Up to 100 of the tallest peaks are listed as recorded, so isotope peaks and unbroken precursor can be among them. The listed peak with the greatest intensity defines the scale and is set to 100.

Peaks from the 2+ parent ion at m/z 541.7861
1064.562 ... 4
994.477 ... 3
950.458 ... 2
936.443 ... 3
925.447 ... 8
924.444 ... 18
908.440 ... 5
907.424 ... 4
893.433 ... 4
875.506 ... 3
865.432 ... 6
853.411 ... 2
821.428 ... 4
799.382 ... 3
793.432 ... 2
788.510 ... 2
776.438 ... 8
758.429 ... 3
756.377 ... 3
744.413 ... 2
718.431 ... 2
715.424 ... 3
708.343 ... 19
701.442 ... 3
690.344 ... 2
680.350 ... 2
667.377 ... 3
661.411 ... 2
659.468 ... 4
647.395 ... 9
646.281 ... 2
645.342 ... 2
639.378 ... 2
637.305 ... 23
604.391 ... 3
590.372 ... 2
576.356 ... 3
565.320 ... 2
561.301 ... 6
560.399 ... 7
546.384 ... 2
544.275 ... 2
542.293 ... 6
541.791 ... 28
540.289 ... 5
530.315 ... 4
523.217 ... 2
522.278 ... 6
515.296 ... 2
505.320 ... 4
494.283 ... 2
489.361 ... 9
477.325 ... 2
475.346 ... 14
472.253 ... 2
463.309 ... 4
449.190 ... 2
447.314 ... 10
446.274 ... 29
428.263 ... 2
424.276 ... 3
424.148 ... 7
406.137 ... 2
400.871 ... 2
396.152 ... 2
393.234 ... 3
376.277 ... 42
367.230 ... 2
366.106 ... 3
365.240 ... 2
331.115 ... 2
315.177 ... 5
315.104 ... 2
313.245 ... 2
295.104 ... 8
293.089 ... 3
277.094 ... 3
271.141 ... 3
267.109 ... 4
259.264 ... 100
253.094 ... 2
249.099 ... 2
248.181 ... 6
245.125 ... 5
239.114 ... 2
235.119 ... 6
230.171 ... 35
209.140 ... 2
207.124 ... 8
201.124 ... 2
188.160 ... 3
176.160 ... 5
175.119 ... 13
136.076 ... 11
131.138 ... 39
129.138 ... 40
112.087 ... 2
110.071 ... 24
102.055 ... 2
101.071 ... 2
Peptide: (+229.16)-YEN(+0.98)ALSR (prob. 0.99)
Modifications: a TMT 6/10/11-plex tag on the N-terminus and deamidation on N3
Monoisotopic mass: 1081.5607 Da
Error: -2.8 ppm
Matched intensity: 39%
Backbone bonds with an ion: 6 of 6
Source protein: Putative endonuclease MutS2 (mutSB, P94545)
Residues: 717-723
Residues the ladder does not order: none
Assignments: 102.055 is E immonium | 112.087 is R-17 immonium | 129.138 is reporter ion | 131.138 is reporter ion | 136.076 is Y immonium | 175.119 is y1 | 230.171 is cleaved tag | 245.125 is y2-17 | 365.240 is a1 | 393.234 is b1 | 428.263 is y4-18 | 446.274 is y4 | 494.283 is a2 | 522.278 is b2 | 541.791 is parent^2 | 542.293 is parent^2 M+1 | 544.275 is y5-17 | 561.301 is y5 | 637.305 is b3 | 680.350 is a4 | 690.344 is y6 | 708.343 is b4 | 793.432 is a5 | 821.428 is b5

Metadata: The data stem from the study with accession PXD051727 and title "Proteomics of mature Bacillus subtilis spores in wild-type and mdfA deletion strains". Sample species: Bacillus subtilis PY79. The sample: strain: PY79; material: mature spores; extract: high pH reversed-phase peptide fraction; fraction: 1. The proteins were cleaved with trypsin. Data acquired on Orbitrap Fusion.